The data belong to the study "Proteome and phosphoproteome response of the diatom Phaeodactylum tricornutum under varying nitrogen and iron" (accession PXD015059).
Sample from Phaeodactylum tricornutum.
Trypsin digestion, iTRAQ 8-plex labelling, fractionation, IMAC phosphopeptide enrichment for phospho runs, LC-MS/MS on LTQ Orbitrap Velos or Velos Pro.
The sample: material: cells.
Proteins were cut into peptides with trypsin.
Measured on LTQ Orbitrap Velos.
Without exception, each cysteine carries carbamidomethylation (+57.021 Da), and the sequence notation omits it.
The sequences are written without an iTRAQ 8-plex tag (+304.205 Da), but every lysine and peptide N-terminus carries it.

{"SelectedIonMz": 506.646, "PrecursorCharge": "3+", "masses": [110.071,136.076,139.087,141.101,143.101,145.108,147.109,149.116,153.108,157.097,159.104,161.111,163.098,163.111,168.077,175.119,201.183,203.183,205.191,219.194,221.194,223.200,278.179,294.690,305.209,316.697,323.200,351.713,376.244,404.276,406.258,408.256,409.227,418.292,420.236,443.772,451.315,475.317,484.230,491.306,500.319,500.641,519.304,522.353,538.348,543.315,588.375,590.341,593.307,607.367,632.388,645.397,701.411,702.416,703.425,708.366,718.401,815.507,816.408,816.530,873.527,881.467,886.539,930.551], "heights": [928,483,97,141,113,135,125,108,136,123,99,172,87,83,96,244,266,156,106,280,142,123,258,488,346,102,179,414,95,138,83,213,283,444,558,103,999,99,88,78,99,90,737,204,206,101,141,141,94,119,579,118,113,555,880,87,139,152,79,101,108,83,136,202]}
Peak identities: 451.32 (y1); 588.38 (y2); 294.69 (y2^2); 645.40 (y3); 323.20 (y3^2); 702.42 (y4); 351.71 (y4^2); 815.51 (y5); 408.26 (y5^2); 886.54 (y6); 443.77 (y6^2); 500.32 (y7^2); 420.24 (b1); 519.30 (b2); 632.39 (b3); 703.43 (b4); 873.53 (b6); 930.55 (b7); 491.31 (a2); 500.64 (prec-H2O^3); 110.07 (immonium H); 305.21 (tag ion)
Peptide: DVLALGGHK - 0.99
Modifications: only the fixed ones
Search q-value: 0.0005
From protein: Uncharacterized protein (PHATRDRAFT_48895, B7G8S0)
Neutral mass: 1516.916 Da